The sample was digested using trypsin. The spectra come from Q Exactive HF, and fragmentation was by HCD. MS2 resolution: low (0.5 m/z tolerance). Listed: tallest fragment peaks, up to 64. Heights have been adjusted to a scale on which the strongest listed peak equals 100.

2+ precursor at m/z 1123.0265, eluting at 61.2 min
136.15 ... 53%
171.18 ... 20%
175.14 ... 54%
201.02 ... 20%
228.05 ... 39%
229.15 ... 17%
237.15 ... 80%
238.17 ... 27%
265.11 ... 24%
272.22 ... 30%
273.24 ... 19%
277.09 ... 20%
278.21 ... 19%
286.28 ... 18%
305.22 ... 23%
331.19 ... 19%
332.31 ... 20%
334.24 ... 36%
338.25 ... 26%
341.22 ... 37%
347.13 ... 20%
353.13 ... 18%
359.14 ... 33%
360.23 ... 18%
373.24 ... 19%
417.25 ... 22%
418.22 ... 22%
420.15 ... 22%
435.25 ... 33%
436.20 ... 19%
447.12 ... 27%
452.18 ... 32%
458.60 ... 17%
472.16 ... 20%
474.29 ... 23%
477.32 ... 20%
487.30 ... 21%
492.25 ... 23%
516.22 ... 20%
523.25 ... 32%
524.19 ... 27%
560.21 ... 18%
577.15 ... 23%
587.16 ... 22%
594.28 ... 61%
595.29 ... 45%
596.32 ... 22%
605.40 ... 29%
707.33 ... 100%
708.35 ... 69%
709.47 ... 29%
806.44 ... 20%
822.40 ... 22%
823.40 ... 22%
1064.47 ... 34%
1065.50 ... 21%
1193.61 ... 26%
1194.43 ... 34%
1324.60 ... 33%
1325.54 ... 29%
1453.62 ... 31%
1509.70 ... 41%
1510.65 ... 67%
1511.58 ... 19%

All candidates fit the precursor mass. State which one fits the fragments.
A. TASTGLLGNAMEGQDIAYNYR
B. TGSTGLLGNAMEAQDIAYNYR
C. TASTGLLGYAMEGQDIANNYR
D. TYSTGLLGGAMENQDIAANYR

Pick D, TYSTGLLGGAMENQDIAANYR. The counts of b and y ions that match are 4 for A, 4 for B, 4 for C and 12 for D.

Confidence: secure, 99%
Ion assignments: {"175.14": "y1", "338.25": "y2", "452.18": "y3", "523.25": "y4", "594.28": "y5", "707.33": "y6", "822.40": "y7", "1064.47": "y9", "1193.61": "y10", "1324.60": "y11", "1509.70": "y14", "265.11": "b2", "492.25": "b5-H2O", "605.40": "b6-H2O", "237.15": "a2", "136.15": "imm Y", "1065.50": "y9 M+1", "1325.54": "y11 M+1"}